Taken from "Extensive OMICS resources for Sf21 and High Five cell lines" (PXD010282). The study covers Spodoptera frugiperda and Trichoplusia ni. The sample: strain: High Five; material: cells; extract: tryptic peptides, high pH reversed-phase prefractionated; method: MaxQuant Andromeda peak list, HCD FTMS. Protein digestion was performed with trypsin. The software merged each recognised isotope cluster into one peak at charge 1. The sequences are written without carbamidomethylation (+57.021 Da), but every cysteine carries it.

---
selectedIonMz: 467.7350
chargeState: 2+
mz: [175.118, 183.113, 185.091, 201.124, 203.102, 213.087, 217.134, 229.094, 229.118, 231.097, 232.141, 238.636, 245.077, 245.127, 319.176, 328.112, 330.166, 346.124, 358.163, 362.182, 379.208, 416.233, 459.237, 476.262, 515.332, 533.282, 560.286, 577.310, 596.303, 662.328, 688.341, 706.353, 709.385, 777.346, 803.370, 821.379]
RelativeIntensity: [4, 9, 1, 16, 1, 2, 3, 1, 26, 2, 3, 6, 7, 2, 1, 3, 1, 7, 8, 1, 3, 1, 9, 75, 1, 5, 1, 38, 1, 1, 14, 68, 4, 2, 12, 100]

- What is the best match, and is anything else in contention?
  IDETPFGR - 99%

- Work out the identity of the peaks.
  - 175.12: y1
- 201.12: a2
- 203.10: int(ET-CO)
- 213.09: int(ET-H2O)
- 217.13: int(PF-CO)
- 229.12: b2
- 231.10: int(ET)
- 232.14: y2
- 238.64: y4²⁺
- 245.08: int(DE)
- 245.13: int(PF)
- 328.11: int(DET-H2O)
- 330.17: a3
- 346.12: int(DET)
- 358.16: b3
- 362.18: y3-NH3
- 379.21: y3
- 459.24: y4-NH3
- 476.26: y4
- 560.29: y5-NH3
- 577.31: y5
- 688.34: y6-H2O
- 706.35: y6
- 803.37: y7-H2O
- 821.38: y7

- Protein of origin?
  18S rRNA aminocarboxypropyltransferase (LOC113502331, A0A7E5WG43, Trichoplusia ni), residues 124 to 131.

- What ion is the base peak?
  Ion y7 is the peak at m/z 821.379: the last 7 residues (DETPFGR), charge 1+.

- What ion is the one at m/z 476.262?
  The ion at m/z 476.262 is y4, corresponding to the last 4 residues (PFGR), charge 1+.

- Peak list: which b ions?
  b2 and b3.